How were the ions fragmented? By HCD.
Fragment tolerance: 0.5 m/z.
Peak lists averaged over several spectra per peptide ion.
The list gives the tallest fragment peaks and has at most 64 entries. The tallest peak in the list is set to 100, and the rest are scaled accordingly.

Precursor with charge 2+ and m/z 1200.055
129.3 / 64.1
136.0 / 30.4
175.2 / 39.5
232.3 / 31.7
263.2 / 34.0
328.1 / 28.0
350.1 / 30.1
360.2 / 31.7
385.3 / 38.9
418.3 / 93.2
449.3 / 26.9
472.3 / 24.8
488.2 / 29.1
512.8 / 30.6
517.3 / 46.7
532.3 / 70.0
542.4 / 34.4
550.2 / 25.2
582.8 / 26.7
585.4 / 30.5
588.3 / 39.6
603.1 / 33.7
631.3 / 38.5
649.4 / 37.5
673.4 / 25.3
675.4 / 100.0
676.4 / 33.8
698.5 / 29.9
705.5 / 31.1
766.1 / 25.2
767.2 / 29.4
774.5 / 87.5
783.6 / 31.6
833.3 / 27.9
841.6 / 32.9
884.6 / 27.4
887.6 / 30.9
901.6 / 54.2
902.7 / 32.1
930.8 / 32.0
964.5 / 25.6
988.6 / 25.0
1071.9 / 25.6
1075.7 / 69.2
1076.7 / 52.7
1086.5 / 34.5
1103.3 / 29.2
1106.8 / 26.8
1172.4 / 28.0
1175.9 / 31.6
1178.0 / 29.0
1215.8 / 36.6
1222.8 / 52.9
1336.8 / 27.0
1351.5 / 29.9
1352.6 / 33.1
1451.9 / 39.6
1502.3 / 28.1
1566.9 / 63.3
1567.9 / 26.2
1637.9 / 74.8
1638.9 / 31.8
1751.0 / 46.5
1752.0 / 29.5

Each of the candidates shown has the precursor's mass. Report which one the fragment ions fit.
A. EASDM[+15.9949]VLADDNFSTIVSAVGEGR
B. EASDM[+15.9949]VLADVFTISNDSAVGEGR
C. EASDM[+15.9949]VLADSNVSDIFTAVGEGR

(A)
Tally of matched b and y ions: 21 for A, 17 for B and 13 for C.

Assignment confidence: 99%
Ion assignments: 175.2 y1; 232.3 y2; 385.3 b4-H2O; 418.3 y4; 517.3 y5; 532.3 b5-H2O; 550.2 b5; 588.3 y6; 631.3 b6-H2O; 649.4 b6; 675.4 y7; 676.4 y7 isotope; 774.5 y8; 833.3 b8; 887.6 y9; 988.6 y10; 1075.7 y11; 1076.7 y11 isotope; 1222.8 y12; 1336.8 y13; 1451.9 y14; 1566.9 y15; 1567.9 y15 isotope; 1637.9 y16; 1638.9 y16 isotope; 1751.0 y17; 1752.0 y17 isotope